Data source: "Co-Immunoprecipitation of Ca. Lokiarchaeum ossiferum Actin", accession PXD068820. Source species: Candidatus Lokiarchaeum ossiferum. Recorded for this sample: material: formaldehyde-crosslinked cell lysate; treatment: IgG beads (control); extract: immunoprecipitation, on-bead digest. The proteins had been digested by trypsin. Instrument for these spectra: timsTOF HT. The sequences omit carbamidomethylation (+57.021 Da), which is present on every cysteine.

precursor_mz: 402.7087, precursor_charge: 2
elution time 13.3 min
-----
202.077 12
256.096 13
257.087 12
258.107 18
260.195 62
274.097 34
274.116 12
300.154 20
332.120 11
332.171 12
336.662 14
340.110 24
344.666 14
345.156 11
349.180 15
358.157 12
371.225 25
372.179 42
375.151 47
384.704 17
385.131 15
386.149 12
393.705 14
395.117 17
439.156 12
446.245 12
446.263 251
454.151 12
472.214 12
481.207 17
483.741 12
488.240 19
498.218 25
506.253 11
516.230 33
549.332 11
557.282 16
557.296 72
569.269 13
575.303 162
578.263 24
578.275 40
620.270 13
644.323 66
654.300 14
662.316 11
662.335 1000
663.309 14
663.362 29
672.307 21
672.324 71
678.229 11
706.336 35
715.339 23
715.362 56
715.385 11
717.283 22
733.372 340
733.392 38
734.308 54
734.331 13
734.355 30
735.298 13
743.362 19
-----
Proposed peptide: AASEGELK (99%)
Modified residues: none; Monoisotopic mass: 803.4025 Da; Precursor error: +0.4 ppm; Share of listed intensity explained: 66%; Protein match: glyceraldehyde-3-phosphate dehydrogenase (NAD(P)(+)) (phosphorylating) (NEF87_004364, A0ABY6HZS9); Organism: Candidatus Lokiarchaeum
Ions assigned: 662.335 [y6], 733.372 [y7], 446.263 [y4], 575.303 [y5], 557.296 [y5-H2O], 644.323 [y6-H2O], 260.195 [y2], 715.362 [y7-H2O], 371.225 [y3-H2O], 300.154 [internal GEL], 393.705 [prec-H2O++]